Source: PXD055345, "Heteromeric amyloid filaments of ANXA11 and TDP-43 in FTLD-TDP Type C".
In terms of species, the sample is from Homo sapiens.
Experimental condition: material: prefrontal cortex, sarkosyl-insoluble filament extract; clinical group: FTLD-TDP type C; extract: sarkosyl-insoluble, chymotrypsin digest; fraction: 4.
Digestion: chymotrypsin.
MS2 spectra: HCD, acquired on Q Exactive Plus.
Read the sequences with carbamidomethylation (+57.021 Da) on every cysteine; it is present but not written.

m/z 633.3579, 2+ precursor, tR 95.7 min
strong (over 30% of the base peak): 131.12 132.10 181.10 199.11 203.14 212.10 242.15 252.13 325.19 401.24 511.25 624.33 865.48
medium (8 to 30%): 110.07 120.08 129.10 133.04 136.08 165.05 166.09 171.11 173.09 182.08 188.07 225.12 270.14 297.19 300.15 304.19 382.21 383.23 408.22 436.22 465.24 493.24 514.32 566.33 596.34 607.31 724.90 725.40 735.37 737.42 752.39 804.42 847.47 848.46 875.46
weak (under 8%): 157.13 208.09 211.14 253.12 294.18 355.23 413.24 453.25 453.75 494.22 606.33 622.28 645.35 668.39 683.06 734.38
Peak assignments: y_1+ +L = 132.10; y_2+ +A = 203.14; y_3+ +T = 304.19; y_4+ +P = 401.24; y_5+ +L = 514.32; b_2+ +IQ = 242.15; b_4+ +PN = 453.25; b_5+ +I = 566.33; b_7+ +GE = 752.39; b_8+ +L = 865.48; y_4-H2O+ = 383.23; b_2-NH3+ = 225.12; b_4-NH3+ = 436.22; b_6-NH3+ = 606.33; b_7-H2O+ = 734.38; b_7-NH3+ = 735.37; b_8-H2O+ = 847.47; b_8-NH3+ = 848.46; internal-PTA-H2O = 252.13; internal-PTA = 270.14; internal-IGE = 300.15; internal-PNI = 325.19; internal-PNIG = 382.21; internal-IGEL = 413.24; internal-PNIGE = 511.25; internal-PNIGEL = 624.33
Interpretation: IQPNIGELPTAL
Match probability: 99%
Elemental formula: C57H96N14O18
Monoisotopic mass: 1264.7027 Da
Precursor error: -1.1 ppm
Share of listed intensity explained: 54%
Cleavages seen: 8 of 11
Source protein: Cytoskeleton-associated protein 5 (CKAP5, Q14008)
Species: Homo sapiens
Measured neutral mass: 1264.701 Da